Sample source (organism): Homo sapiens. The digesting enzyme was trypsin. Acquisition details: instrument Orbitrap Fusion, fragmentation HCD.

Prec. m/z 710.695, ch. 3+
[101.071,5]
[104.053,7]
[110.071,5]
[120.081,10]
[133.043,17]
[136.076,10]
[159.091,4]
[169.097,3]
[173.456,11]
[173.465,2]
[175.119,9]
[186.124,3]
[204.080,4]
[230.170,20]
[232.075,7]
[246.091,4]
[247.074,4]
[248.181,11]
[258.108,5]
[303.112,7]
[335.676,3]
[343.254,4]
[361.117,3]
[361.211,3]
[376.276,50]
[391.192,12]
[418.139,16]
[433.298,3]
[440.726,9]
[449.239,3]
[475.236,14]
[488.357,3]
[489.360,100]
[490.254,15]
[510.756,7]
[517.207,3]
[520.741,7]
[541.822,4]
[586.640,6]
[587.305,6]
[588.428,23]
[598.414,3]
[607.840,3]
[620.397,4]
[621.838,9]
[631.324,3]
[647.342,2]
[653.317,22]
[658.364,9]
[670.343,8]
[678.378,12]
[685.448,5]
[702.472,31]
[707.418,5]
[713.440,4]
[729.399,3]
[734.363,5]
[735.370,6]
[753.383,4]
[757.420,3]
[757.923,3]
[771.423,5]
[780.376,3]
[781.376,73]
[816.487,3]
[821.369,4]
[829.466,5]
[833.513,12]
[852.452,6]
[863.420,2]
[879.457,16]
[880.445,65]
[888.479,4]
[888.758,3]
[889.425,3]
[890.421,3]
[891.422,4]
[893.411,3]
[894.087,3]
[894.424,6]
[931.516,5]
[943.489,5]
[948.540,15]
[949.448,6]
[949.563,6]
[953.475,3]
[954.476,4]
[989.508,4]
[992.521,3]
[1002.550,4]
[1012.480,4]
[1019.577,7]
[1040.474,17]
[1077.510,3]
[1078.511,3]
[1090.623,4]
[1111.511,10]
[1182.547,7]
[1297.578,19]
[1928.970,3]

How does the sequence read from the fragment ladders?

The precursor appears at m/z 710.695 with charge 3+; its neutral mass is 2129.063 Da.

y ions in order from the C-terminus, measured from water plus a proton (19.018):
y1 376.276: +357.258 = K(+229.16)
y2 489.360: +113.084 = L/I
y3 588.428: +99.068 = V
y4 702.472: +114.044 = N
y5 833.513: +131.041 = M
y6 948.540: +115.027 = D
y7 1019.577: +71.037 = A
y8 1090.623: +71.046 = A
Between the last y ion and the whole peptide (MH+): 1039.45 = a gap, not read here

b series read N-terminus first; origin at a proton (1.007):
b1 361.211: +360.204 = M with the terminal +229.16
b2 490.254: +129.043 = E
b3 653.317: +163.063 = Y
b4 781.376: +128.059 = Q
b5 880.445: +99.069 = V
b6 1040.474: +160.029 = C(+57.02)
b7 1111.511: +71.037 = A
b8 1182.547: +71.036 = A
b9 1297.578: +115.031 = D

Record: peptide (tmt)-MEYQVC(cam)AADMNVLK(tmt), matched; mass 2129.072 Da, calculated. Telling L from I takes more than these masses.

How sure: 99%
Peak labels: y1 = 376.28 | y2 = 489.36 | y3 = 588.43 | y4 = 702.47 | y5 = 833.51 | y6 = 948.54 | y7 = 1019.58 | y8 = 1090.62 | b1 = 361.21 | b2 = 490.25 | b3 = 653.32 | b4 = 781.38 | b5 = 880.45 | b6 = 1040.47 | b7 = 1111.51 | b8 = 1182.55 | b9 = 1297.58 | y4-NH3 = 685.45 | y5-NH3 = 816.49 | y6-NH3 = 931.52 | y7-NH3 = 1002.55 | b5-NH3 = 863.42 | a4 = 753.38 | a5 = 852.45 | a6 = 1012.48 | internal-C(cam)A-CO = 204.08 | internal-C(cam)A = 232.08 | internal-MN = 246.09 | internal-DM = 247.07 | internal-AAD = 258.11 | internal-C(cam)AA = 303.11 | internal-DMN = 361.12 | internal-C(cam)AAD = 418.14 | imm(Q) = 101.07 | imm(M) = 104.05 | imm(C(cam)) = 133.04 | imm(Y) = 136.08 | intact tag = 230.17